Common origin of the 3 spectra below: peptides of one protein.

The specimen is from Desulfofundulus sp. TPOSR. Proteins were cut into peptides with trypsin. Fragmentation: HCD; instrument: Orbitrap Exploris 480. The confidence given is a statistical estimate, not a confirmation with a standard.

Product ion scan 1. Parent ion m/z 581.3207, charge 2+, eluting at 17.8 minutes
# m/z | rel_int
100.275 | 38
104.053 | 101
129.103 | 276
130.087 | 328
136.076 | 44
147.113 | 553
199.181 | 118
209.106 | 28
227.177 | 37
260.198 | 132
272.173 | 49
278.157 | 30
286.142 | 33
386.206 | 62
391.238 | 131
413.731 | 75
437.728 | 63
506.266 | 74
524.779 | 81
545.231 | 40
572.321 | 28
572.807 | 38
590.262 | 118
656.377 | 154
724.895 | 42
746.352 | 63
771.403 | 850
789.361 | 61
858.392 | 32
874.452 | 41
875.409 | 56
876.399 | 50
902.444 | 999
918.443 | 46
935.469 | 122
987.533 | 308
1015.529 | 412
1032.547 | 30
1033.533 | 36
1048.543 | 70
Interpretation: ILGRTDDMIK, probability 99%
Identified fragments:
147.113,y1+
260.198,y2+
391.238,y3+
506.266,y4+
935.469,y8+
1048.543,y9+
524.779,y9++
227.177,b2+
656.377,b6+
771.403,b7+
386.206,b7++
902.444,b8+
1015.529,b9+
129.103,y1-H2O+
130.087,y1-NH3+
918.443,y8-NH3+
199.181,a2+
874.452,a8+
987.533,a9+
572.321,p-H2O++
572.807,p-NH3++
104.053,immonium M

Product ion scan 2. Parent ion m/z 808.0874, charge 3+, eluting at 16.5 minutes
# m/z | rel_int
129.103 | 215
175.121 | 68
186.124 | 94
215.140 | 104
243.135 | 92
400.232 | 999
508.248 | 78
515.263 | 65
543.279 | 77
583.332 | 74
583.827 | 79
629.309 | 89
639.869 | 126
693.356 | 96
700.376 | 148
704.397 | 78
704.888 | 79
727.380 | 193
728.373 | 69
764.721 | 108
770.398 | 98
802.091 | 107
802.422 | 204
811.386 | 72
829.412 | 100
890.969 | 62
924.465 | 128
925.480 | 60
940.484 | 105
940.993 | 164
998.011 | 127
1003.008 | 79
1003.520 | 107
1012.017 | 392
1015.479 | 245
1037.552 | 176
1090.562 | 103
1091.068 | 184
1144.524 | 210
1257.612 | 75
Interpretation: IEGKDHMLIKIEGEEGKDPQR, probability 99%
Identified fragments:
175.121,y1+
400.232,y3+
515.263,y4+
700.376,y6+
829.412,y7+
1015.479,y9+
508.248,y9++
1144.524,y10+
1257.612,y11+
629.309,y11++
693.356,y12++
940.484,y16++
998.011,y17++
1090.562,y19++
727.380,y19+++
770.398,y20+++
243.135,b2+
543.279,b5+
811.386,b7+
924.465,b8+
1037.552,b9+
583.332,b10++
639.869,b11++
704.397,b12++
1012.017,b18++
1003.008,b18-H2O++
215.140,a2+
802.091,p-H2O+++
802.422,p-NH3+++
186.124,int. GK
940.993,y16++ isotope
1091.068,y19++ isotope

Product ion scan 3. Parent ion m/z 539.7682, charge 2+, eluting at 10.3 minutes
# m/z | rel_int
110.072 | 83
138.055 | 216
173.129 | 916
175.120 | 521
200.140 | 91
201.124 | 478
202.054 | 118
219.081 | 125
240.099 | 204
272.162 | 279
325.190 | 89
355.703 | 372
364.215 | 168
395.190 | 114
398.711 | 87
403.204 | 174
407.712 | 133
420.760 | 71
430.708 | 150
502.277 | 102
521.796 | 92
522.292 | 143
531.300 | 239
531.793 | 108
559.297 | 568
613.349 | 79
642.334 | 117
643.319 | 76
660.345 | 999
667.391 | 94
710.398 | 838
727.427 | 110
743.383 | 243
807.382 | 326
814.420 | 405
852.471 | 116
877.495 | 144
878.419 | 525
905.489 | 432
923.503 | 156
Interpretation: SLAM(ox)TGVNNR, probability 90%
Identified fragments:
175.120,y1+
403.204,y3+
502.277,y4+
559.297,y5+
660.345,y6+
807.382,y7+
878.419,y8+
201.124,b2+
272.162,b3+
642.334,y6-H2O+
643.319,y6-NH3+
743.383,y7-CH4SO+
395.190,y7-H2O++
814.420,y8-CH4SO+
430.708,y8-H2O++
173.129,a2+
219.081,int. AM(ox)

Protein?
Phenylacetate-coenzyme A ligase (SAMN02745219_00225, A0A1M6APC6, Desulfofundulus thermosubterraneus).

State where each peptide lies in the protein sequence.
SLAMTGVNNR (120-129), ILGRTDDMIK (324-333), IEGKDHMLIKIEGEEGKDPQR (365-385).

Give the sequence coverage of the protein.
41 out of 428 residues (10%).